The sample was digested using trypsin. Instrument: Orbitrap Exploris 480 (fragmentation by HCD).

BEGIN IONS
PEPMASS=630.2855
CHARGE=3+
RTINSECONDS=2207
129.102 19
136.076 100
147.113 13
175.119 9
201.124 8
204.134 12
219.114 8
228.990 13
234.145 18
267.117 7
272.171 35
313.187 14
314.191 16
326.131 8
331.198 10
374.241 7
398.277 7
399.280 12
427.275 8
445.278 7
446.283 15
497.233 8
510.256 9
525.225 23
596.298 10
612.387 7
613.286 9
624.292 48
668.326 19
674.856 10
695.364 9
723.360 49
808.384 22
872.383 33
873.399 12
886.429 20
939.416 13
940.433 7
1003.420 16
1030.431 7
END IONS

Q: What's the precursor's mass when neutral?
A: Result 1887.835 Da; calc: (m/z − 1.00728) × 3.

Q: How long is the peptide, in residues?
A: Residue count: 18.

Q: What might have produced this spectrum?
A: MGHAGAVVYMGM(+15.99)GTFESK, 0.98

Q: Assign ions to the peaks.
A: [(129.102, "y1-18"), (136.076, "Y immonium"), (147.113, "y1"), (234.145, "y2"), (326.131, "b3"), (497.233, "a6"), (510.256, "y4"), (525.225, "b6"), (596.298, "a7"), (624.292, "b7"), (668.326, "y6"), (695.364, "a8"), (723.360, "b8"), (808.384, "y8-64"), (872.383, "y8"), (886.429, "b9"), (1003.420, "y9")]